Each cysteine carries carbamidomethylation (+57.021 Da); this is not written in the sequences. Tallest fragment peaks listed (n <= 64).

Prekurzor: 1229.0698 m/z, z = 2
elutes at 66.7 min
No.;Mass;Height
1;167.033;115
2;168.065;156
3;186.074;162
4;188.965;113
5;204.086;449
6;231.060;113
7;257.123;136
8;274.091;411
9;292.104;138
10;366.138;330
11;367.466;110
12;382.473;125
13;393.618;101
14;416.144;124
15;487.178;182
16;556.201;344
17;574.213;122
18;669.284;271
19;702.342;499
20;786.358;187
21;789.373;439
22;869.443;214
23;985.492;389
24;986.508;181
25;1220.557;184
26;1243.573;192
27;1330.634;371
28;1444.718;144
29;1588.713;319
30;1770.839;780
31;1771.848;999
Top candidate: DDGQASIPTEISGNSPVSPNTQDK
Confidence in the match: probable
Not ruled out: none found
Molecular formula: C100H161N29O43 | Monoisotopic mass: 2456.1303 Da | Precursor error: -2.1 ppm | Explained intensity: 61% | Cleavages seen: 10 of 23 | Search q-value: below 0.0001 | Protein match: Bridge-like lipid transfer protein family member 1 (BLTP1, Q2LD37) | Order not fixed by the main ion series: G3-Q4, P8-I11, G13-S15, P16-V17, P19-K24
Fragment annotation: b2 231.060 | internal GQA 257.123 | b4 416.144 | b5 487.178 | b6-H2O 556.201 | b6 574.213 | b7-H2O 669.284 | y6 702.342 | y7 789.373 | y9 985.492 | prec-NH3++ 1220.557 | y12 1243.573 | y13 1330.634 | y17 1770.839 | y17 isotope 1771.848

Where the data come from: In terms of species, the sample is from Homo sapiens. Sample details: material: retinal pigment epithelium, organelle-enriched fraction; clinical group: early AMD (Minnesota Grading System stage 2). Digested with trypsin. The measurements were made on Orbitrap Fusion Lumos.